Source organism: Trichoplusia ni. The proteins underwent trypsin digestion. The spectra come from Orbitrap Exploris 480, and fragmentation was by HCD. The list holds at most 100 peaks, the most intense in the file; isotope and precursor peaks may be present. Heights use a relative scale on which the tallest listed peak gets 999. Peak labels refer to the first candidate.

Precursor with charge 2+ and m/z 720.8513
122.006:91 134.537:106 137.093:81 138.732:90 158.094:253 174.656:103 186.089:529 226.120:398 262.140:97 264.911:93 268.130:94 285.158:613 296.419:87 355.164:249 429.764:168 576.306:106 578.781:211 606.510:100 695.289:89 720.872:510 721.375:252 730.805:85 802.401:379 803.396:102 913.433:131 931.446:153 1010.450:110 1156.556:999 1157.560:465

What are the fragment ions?
158.094,a2
186.089,b2
226.120,internal PQ
262.140,y2
268.130,b3-NH3
285.158,b3
355.164,internal PQE
576.306,y5
578.781,y10(2+)
802.401,y7
913.433,y8-H2O
931.446,y8
1156.556,y10
1157.560,y10 M+1

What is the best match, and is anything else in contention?
NAVPQEPESVQDK, probability 99%

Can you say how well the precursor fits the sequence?
Taking 720.8519 as the calculated m/z, the error equals -0.8 ppm.